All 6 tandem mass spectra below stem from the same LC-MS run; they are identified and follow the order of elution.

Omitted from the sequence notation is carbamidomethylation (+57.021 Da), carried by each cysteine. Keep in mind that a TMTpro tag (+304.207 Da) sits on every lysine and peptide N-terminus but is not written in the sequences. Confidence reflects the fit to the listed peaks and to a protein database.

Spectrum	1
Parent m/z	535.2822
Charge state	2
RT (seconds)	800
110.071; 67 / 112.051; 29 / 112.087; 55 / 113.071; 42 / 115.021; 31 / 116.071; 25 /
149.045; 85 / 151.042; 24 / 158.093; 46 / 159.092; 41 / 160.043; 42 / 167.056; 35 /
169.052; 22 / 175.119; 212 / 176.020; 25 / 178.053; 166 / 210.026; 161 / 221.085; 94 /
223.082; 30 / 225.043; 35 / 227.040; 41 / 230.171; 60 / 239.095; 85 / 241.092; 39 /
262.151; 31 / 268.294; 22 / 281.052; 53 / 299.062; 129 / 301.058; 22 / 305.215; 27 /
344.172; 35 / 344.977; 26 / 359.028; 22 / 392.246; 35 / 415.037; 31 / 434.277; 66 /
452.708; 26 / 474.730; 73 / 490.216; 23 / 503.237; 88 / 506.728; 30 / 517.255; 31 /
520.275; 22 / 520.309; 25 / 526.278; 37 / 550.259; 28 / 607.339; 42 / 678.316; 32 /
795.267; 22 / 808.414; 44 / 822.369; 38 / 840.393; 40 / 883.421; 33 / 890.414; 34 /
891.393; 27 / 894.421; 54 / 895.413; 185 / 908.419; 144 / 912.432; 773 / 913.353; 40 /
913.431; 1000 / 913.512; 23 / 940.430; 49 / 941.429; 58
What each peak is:
175.119	y1
112.087	imm. R-NH3
158.093	y1-NH3
808.414	b5
607.339	b3
526.278	parent-H2O++
392.246	b1
678.316	y6
262.151	y2
550.259	y5
305.215	cleaved tag
520.309	b2
Call: SQSSNSR
Conf.: probable
Mods: only the fixed ones
Molecular formula: C35[13C]7H73N13[15N]2O17
Protein: Vitronectin (Vtn, P29788)
Protein positions: 389-395
Species: Mus musculus
Precursor neutral mass: 1068.550 Da
Stretches of unproven order: S4-N5

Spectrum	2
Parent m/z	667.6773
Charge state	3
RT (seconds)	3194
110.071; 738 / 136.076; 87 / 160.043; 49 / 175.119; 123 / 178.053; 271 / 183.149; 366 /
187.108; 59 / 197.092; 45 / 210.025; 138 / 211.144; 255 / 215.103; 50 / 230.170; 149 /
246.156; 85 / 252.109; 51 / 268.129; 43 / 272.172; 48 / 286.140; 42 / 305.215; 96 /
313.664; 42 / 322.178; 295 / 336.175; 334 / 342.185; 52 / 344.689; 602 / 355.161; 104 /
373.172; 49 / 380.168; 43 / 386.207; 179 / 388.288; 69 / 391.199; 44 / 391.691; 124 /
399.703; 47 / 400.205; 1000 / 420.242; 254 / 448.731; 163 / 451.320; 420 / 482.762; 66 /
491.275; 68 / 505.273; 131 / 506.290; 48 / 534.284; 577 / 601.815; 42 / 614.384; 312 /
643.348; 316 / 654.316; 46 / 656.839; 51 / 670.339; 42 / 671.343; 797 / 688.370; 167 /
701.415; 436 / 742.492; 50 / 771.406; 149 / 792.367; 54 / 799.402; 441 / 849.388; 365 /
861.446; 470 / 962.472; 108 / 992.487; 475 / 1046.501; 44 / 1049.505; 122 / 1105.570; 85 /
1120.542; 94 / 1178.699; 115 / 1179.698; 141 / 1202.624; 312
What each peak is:
400.205	b4++
671.343	b3
110.071	imm. H
534.284	b2
992.487	y5
861.446	y4
799.402	b4
701.415	y3
451.320	y1
183.149	internal PI-CO
336.175	b3++
643.348	a3
614.384	y2
1202.624	y7
211.144	internal PI
420.242	b1
448.731	b5++
771.406	a4
505.273	b6++
391.691	b4-NH3++
305.215	cleaved tag
136.076	imm. Y
1105.570	y6
342.185	internal PIM
656.839	y8-H2O++
252.109	internal NH
506.290	a2
654.316	b3-NH3
391.199	b4-H2O++
380.168	internal NHQ
601.815	y7++
Call: DNHQPIMCSYK
Conf.: secure
Mods: only the fixed ones
Molecular formula: C74[13C]14H139N19[15N]4O25S2
Protein: Cytoplasmic phosphatidylinositol transfer protein 1 (Pitpnc1, Q8K4R4)
Protein positions: 175-185
Species: Mus musculus
Precursor neutral mass: 2000.010 Da
Stretches of unproven order: none

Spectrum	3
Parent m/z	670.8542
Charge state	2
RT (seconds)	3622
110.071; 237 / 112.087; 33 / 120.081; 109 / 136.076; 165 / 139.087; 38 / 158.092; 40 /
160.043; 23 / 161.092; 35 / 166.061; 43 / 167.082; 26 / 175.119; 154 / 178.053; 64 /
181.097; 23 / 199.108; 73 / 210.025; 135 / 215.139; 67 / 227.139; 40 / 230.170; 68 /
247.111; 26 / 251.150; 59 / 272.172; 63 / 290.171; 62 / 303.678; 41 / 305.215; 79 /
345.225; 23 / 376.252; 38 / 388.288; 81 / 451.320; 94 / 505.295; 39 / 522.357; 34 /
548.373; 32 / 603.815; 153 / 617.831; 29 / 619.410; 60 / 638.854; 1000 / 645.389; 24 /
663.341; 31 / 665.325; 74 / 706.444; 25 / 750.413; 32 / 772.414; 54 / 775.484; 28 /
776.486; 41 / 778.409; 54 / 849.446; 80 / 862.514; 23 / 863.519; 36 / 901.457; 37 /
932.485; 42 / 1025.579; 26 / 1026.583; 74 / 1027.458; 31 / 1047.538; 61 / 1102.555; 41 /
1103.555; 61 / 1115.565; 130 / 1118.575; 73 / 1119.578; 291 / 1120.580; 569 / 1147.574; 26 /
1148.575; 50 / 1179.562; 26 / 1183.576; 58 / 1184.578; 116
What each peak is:
638.854	parent-CH4SO++
175.119	y1
849.446	b5
305.215	cleaved tag
665.325	b3
778.409	b4
772.414	y7-CH4SO
1148.575	b8-H2O
932.485	b6-CH4SO
158.092	y1-NH3
505.295	b2
376.252	b1
901.457	y8-CH4SO
112.087	imm. R-NH3
750.413	a4
345.225	y3
Call: AECLAM(+15.99)LGR
Conf.: probable
Mods: oxidation on M6
Molecular formula: C49[13C]7H98N14[15N]2O17S2
Protein: DnaJ homolog subfamily C member 7 (Dnajc7, Q9QYI3)
Protein positions: 183-191
Species: Mus musculus
Precursor neutral mass: 1339.694 Da
Stretches of unproven order: L7-G8

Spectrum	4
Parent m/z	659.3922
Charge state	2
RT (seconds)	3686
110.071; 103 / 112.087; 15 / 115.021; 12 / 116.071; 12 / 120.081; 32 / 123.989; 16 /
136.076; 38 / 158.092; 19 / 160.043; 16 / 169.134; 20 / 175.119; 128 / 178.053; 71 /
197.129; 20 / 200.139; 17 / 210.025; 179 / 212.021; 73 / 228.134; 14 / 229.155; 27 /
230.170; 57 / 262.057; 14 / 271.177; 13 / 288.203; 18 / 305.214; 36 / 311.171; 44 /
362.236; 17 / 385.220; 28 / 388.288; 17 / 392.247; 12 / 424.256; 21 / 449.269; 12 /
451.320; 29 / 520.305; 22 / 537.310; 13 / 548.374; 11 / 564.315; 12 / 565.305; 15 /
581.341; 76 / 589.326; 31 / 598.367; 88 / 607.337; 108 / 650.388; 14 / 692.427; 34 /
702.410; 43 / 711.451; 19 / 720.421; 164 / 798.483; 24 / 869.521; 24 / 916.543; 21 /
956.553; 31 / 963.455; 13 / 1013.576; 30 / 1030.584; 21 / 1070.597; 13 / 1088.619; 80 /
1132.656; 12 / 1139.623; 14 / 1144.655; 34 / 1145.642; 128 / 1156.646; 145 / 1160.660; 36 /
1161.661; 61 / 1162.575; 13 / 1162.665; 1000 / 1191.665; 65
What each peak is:
720.421	b5
175.119	y1
607.337	b4
598.367	y5
581.341	y5-NH3
311.171	internal PVN
702.410	b5-H2O
305.214	cleaved tag
692.427	a5
589.326	b4-H2O
956.553	y9
385.220	y3-NH3
869.521	y8
798.483	y7
520.305	b3
1030.584	b8
424.256	internal IPVN
916.543	b7
711.451	y6
158.092	y1-NH3
288.203	y2
362.236	b1
112.087	imm. R-NH3
650.388	parent-H2O++
271.177	y2-NH3
449.269	b2
Call: GSASIPVNLR
Conf.: secure
Mods: only the fixed ones
Molecular formula: C51[13C]7H101N15[15N]2O17
Protein: Glutamyl aminopeptidase (Enpep, P16406)
Protein positions: 765-774
Species: Mus musculus
Precursor neutral mass: 1316.770 Da
Stretches of unproven order: P6-V7

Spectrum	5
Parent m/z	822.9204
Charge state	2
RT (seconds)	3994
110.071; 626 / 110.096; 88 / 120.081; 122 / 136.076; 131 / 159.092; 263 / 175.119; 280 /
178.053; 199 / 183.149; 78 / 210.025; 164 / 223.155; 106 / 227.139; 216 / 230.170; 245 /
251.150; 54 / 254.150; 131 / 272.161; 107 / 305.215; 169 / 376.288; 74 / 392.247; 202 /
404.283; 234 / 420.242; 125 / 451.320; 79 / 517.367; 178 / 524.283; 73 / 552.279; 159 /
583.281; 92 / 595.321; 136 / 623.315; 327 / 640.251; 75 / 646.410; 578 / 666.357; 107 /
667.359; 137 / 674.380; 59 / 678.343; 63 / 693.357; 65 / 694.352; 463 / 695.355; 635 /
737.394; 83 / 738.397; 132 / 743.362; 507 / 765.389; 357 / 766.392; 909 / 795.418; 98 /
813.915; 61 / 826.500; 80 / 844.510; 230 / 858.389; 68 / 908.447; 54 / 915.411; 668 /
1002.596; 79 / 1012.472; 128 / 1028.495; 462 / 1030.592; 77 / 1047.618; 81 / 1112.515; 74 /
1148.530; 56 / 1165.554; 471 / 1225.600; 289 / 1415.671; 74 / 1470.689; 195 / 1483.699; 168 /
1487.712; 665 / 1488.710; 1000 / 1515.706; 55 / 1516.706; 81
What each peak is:
1225.600	y10
175.119	y1
392.247	a1
305.215	cleaved tag
420.242	b1
120.081	imm. F
737.394	y6
1112.515	y9
693.357	b3
813.915	parent-H2O++
908.447	b5
Call: DICQSFTNLSR
Conf.: probable
Mods: only the fixed ones
Molecular formula: C63[13C]7H114N18[15N]2O23S
Protein: Cytochrome P450 2C54 (Cyp2c54, Q6XVG2)
Protein positions: 49-59
Species: Mus musculus
Precursor neutral mass: 1643.826 Da
Stretches of unproven order: Q4-S5, F6-S10

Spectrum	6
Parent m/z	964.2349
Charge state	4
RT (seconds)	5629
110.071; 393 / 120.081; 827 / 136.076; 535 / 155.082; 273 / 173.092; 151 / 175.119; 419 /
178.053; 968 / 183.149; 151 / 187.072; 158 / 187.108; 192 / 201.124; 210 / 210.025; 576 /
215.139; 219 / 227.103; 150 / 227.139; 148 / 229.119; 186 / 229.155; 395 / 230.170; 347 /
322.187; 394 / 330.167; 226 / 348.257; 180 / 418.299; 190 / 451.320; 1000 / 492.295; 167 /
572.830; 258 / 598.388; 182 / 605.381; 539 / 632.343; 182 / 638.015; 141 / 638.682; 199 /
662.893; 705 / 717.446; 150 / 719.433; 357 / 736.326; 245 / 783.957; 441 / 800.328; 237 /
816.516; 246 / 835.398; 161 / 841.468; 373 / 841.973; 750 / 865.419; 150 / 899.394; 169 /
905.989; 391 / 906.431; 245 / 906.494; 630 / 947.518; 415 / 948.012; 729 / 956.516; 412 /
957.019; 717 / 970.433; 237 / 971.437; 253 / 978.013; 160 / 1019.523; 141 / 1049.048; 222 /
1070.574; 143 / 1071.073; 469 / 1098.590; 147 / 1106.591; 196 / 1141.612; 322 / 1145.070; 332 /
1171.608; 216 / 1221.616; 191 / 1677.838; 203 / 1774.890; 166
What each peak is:
120.081	imm. F
841.973	b9++ iso1
948.012	b11-NH3++
957.019	b11++ iso1
662.893	b6++
906.494	b10++ iso1
605.381	b5++
783.957	b8++
175.119	y1
947.518	b11-H2O++
956.516	b11++
322.187	y2
905.989	b10++
841.468	b9++
719.433	b7++
971.437	y8 iso1
736.326	y6-CH4SO
906.431	y8-CH4SO
800.328	y6
970.433	y8
330.167	internal TID
899.394	y7
492.295	b3++
835.398	y7-CH4SO
1070.574	b13++
1019.523	y9-CH4SO
Call: KMDLIDLEDETIDAEVMNSLAVTM(+15.99)DDFR
Conf.: secure
Mods: oxidation on M24
Molecular formula: C152[13C]14H271N35[15N]4O58S3
Protein: Transitional endoplasmic reticulum ATPase (Vcp, Q01853)
Protein positions: 426-453
Species: Mus musculus
Precursor neutral mass: 3852.910 Da
Stretches of unproven order: K1-D3, I12-D13, A14-L20, T23-D26

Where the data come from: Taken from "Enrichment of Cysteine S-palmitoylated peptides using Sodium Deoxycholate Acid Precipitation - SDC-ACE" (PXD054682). Organisms in this study: Acyrthosiphon pisum and Mus musculus. Sample details: material: tissue membrane protein fraction (pooled TMT mix of six tissues); tmt channels: kidney, heart, brain, liver, brown adipose tissue, white adipose tissue (2 replicates each), tissue mixture; extract: SDC-ACE enriched de-palmitoylated peptides; method: TMTpro labelling, high pH RP fractionation, Orbitrap Exploris 480, HCD; fraction: high pH fraction 05. The protease here was trypsin. The technique used to fragment the peptides was HCD.